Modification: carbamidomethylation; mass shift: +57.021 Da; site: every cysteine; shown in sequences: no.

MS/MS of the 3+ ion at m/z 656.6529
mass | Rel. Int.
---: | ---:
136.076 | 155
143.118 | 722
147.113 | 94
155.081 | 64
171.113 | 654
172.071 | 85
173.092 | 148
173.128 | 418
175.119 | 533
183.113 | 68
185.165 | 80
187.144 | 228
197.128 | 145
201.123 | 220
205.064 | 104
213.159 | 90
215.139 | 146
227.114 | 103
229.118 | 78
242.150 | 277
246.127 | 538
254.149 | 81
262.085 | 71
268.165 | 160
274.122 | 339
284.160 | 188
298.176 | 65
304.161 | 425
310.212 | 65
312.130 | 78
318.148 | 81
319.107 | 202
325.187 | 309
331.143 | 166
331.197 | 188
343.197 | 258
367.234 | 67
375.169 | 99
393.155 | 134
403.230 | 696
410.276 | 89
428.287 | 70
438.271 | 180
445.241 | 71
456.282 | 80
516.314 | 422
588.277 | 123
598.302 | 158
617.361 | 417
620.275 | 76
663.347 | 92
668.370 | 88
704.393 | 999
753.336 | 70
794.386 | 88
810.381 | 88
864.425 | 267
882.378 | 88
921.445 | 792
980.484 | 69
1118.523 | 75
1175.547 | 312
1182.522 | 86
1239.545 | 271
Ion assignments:
175.119 → y1 +R
304.161 → y2 +E
403.230 → y3 +V
516.314 → y4 +I
617.361 → y5 +T
704.393 → y6 +S
864.425 → y7 +C
921.445 → y8 +G
1182.522 → y11 +GGM[Oxidation]
1239.545 → y12 +G
620.275 → y12++
171.113 → b2 +GL
242.150 → b3 +A
343.197 → b4 +T
456.282 → b5 +L
1118.523 → y11-CH4SO
1175.547 → y12-CH4SO
588.277 → y12-CH4SO++
325.187 → b4-H2O
438.271 → b5-H2O
598.302 → b6-H2O
143.118 → a2
428.287 → a5
155.081 → int(AT-H2O)
172.071 → int(GGG)
173.092 → int(AT)
185.165 → int(IV-CO)
187.144 → int(TL-CO)
197.128 → int(TL-H2O)
201.123 → int(VE-CO)
205.064 → int(GM[Oxidation])
213.159 → int(IV)
215.139 → int(TL)
229.118 → int(VE)
246.127 → int(LC-CO)
262.085 → int(GGM[Oxidation])
274.122 → int(LC)
319.107 → int(GGGM[Oxidation])
331.143 → int(CIG)
375.169 → int(TLC)
Best candidate: GLATLCIGGGM[Oxidation]GCSTIVER, probability 99%
Mods: oxidation on M11
Molecular formula: C79H138N24O28S3
Share of listed intensity explained: 80%
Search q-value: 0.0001
Precursor neutral mass: 1966.937 Da
Residues whose order the peaks leave open: G1-L2, C6-I7, G9-M11

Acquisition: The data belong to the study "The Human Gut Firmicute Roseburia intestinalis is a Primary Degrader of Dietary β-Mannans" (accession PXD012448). Organism: Roseburia intestinalis L1-82. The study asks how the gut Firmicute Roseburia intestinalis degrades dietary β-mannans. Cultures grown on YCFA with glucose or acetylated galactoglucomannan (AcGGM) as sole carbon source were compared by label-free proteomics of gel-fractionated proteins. The sample: strain: L1-82; genome: PRJNA30005; medium: YCFA with 0.5% glucose; time: mid-exponential phase. Protease: trypsin. Which instrument and fragmentation? Q Exactive and HCD.